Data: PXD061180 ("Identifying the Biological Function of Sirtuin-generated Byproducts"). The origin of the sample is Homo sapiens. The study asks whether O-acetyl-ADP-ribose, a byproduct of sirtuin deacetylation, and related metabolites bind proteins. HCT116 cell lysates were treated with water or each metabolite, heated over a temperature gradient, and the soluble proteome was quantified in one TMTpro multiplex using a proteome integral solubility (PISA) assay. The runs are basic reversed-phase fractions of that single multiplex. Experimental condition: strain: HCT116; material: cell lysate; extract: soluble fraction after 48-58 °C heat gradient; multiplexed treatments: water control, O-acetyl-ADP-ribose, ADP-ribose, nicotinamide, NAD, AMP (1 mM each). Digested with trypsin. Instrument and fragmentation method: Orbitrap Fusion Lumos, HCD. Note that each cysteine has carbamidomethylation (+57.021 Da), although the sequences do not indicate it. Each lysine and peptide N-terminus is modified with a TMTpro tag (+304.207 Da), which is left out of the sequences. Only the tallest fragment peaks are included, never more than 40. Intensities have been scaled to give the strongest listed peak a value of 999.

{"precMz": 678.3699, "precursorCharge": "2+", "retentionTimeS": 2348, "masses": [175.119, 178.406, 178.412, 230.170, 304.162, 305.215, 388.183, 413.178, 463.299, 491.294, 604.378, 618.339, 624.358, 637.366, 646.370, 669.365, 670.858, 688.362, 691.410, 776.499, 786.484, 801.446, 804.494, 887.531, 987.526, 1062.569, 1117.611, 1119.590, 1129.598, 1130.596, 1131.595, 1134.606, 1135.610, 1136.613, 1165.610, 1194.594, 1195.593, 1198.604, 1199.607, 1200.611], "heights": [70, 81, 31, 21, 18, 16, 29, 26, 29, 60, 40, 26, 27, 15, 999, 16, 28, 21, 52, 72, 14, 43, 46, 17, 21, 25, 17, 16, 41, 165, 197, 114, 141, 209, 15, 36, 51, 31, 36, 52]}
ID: WISIM[+15.9949]TER (prob. 0.90)
Elemental formula: C54[13C]7H99N13[15N]2O17S
Theoretical neutral mass: 1354.7240 Da
Matched intensity: 52%
Cleavages seen: 6 of 7
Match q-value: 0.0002
Measured neutral mass: 1354.725 Da
Peak identities: 646.37 precursor-CH4SO²⁺, 776.50 a_4, 175.12 y_1, 491.29 b_1, 691.41 b_3, 804.49 b_4, 801.45 y_7-CH4SO, 604.38 b_2, 388.18 y_3-NH3, 463.30 a_1, 688.36 y_6-CH4SO, 304.16 y_2, 887.53 b_5-CH4SO, 669.37 precursor-H2O²⁺, 305.22 tag ion, 786.48 b_4-H2O